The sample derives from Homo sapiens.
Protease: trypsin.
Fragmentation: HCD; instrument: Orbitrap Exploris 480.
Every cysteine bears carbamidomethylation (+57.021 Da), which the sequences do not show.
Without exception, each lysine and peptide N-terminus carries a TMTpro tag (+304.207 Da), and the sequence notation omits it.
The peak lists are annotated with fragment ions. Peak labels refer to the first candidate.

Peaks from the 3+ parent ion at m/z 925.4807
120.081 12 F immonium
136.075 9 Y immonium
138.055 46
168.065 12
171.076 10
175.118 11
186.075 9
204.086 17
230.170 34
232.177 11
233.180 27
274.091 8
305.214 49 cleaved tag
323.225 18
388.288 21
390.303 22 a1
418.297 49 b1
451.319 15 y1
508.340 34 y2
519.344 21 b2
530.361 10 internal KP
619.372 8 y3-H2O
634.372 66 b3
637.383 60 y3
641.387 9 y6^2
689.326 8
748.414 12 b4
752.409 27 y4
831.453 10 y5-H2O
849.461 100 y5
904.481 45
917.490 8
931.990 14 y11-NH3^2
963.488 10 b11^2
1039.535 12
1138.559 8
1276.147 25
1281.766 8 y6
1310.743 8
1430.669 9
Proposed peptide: ITDNM(+15.99)FCAGYKPDEGK [confident]
Formula: C103[13C]21H195N23[15N]6O37S2 | Calculated mass: 2773.4237 Da | Error: -1.2 ppm | Bonds covered: 10 of 15 | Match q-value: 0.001 | Measured neutral mass: 2773.420 Da | Order taken from the database: M5-Y10